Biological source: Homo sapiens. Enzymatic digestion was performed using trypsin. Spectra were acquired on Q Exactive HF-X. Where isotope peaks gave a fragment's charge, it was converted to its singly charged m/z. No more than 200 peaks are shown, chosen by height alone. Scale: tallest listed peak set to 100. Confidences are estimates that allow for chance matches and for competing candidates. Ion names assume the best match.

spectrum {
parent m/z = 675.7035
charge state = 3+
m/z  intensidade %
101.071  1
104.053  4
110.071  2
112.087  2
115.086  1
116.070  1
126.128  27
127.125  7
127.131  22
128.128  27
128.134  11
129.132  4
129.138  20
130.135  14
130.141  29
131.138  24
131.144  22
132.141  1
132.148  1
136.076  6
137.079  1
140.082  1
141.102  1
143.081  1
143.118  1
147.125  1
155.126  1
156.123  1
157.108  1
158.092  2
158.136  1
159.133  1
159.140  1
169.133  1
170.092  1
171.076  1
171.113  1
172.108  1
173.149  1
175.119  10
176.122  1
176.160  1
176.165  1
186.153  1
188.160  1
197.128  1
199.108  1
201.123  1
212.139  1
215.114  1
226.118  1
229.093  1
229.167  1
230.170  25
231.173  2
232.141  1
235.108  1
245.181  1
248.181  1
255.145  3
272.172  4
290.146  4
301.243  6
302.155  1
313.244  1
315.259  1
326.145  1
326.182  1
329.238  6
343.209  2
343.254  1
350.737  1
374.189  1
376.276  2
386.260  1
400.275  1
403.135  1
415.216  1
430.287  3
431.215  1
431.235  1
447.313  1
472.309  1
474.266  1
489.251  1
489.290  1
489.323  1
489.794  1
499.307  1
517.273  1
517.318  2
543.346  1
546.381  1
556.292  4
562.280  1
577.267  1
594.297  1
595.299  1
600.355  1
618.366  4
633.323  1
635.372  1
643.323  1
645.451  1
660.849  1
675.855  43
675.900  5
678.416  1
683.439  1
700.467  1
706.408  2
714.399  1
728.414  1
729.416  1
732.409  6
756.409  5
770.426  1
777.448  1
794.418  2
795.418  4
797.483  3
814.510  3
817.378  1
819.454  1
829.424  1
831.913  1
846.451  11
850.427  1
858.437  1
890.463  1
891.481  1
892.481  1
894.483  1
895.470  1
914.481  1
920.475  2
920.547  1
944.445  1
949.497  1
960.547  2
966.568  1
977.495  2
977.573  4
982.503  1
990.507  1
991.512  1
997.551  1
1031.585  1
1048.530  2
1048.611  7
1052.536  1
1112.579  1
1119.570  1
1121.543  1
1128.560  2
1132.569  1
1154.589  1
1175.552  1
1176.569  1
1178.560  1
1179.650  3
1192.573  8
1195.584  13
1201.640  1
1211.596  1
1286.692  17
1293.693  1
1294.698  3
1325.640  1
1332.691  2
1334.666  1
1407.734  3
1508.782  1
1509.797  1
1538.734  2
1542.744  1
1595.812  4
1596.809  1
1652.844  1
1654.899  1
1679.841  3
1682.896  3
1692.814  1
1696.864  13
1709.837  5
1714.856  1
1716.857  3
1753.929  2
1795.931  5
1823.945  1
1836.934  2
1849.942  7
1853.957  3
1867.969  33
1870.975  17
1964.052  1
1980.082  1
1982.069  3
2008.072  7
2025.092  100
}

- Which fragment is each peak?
  175.119: y1 +R; 272.172: y2 +P; 343.209: y3 +A; 172.108: y3(2+); 700.467: y4 +K[+229.1629]; 350.737: y4(2+); 814.510: y5 +N; 977.573: y6 +Y; 489.290: y6(2+); 1048.611: y7 +A; 1179.650: y8 +M; 1293.693: y9 +N; 1407.734: y10 +N; 1508.782: y11 +T; 1595.812: y12 +S; 1696.864: y13 +T; 329.238: b1 +[+229.1629]-V; 430.287: b2 +T; 517.318: b3 +S; 618.366: b4 +T; 732.409: b5 +N; 846.451: b6 +N; 977.495: b7 +M; 1048.530: b8 +A; 1211.596: b9 +Y; 1325.640: b10 +N; 1682.896: b11 +K[+229.1629]; 1753.929: b12 +A; 157.108: y1-H2O; 158.092: y1-NH3; 255.145: y2-NH3; 326.182: y3-NH3; 683.439: y4-NH3; 797.483: y5-NH3; 960.547: y6-NH3; 1031.585: y7-NH3; 1679.841: y13-NH3; 499.307: b3-H2O; 600.355: b4-H2O; 714.399: b5-H2O; 829.424: b6-NH3; 301.243: a1; 489.323: a3; 949.497: a7; 1654.899: a11; 2025.092: p; 543.346: internal-NK[+229.1629]A; 635.372: internal-YNK[+229.1629]; 706.408: internal-AYNK[+229.1629]; 104.053: imm. M; 112.087: imm. R-NH3; 136.076: imm. Y; 230.170: intact tag; 126.128: reporter; 127.125: reporter; 127.131: reporter; 128.128: reporter; 128.134: reporter; 129.132: reporter; 129.138: reporter; 130.135: reporter; 130.141: reporter; 131.138: reporter; 131.144: reporter; 132.141: reporter 13C; 132.148: reporter 13C; 137.079: imm. Y 13C; 176.122: y1 13C; 231.173: intact tag 13C; 489.794: y6(2+) 13C; 1509.797: y11 13C; 1596.809: y12 13C

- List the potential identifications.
    [+229.1629]-VTSTNNMAYNK[+229.1629]APR 99%

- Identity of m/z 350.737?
  m/z 350.737 is y4(2+): the last 4 residues (KAPR), charge 2+.

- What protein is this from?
  PDZ and LIM domain protein 5 (PDLIM5, Q96HC4), residues 117 to 130.